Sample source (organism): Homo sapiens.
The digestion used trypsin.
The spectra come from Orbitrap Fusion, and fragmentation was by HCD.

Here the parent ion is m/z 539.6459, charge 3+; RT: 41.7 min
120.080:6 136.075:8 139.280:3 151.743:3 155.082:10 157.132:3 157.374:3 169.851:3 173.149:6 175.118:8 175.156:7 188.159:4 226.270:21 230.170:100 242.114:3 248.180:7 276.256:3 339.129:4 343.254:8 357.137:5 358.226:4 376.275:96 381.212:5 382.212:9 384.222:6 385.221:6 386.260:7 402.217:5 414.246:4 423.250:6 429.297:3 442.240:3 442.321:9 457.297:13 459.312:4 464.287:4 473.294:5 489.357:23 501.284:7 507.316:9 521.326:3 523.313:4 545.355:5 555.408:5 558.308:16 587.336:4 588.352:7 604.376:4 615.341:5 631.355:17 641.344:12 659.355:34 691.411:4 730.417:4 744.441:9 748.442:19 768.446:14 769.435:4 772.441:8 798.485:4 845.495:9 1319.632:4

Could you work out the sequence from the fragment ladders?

With a charge of 3+, the precursor at m/z 539.6459 amounts to 1615.916 Da as a neutral molecule.

y-ion series, C-terminus onward, starting at 19.018 (water plus a proton):
y1 376.275: +357.257 = K(+229.16)
y2 489.357: +113.082 = L/I
y3 604.376: +115.019 = D
y4 691.411: +87.035 = S
y5 748.442: +57.031 = G
y6 845.495: +97.053 = P
End of the y ladder to MH+: 771.43 = unidentified residues

From a start of one proton (1.007), the b ions read from the N-terminal end:
b2 402.217: +401.210 = possibly D + G, after taking off the terminal +229.16 (order not shown)
b3 501.284: +99.067 = V
b4 558.308: +57.024 = G
b5 659.355: +101.047 = T
b6 772.441: +113.086 = L/I

Combined: <401.210>VGTLPGSDLK(tmt). These steps give only the mass of each gap. L is written for L/I.

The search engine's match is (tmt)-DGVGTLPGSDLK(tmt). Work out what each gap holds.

401.210: (tmt)-DG, 401.211 by calculation
Its calculated mass is 1615.919 Da, and the precursor gives 1615.916.

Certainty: 0.99
Peak labels: {"376.28": "y1 +K(tmt)", "489.36": "y2 +L", "604.38": "y3 +D", "691.41": "y4 +S", "748.44": "y5 +G", "845.50": "y6 +P", "423.25": "y6^2+", "402.22": "b2 +(tmt)-DG", "501.28": "b3 +V", "558.31": "b4 +G", "659.36": "b5 +T", "772.44": "b6 +L", "730.42": "y5-H2O", "414.25": "y6-H2O^2+", "641.34": "b5-H2O", "473.29": "a3", "744.44": "a6", "155.08": "internal-PG", "242.11": "internal-PGS", "357.14": "internal-PGSD", "230.17": "cleaved tag"}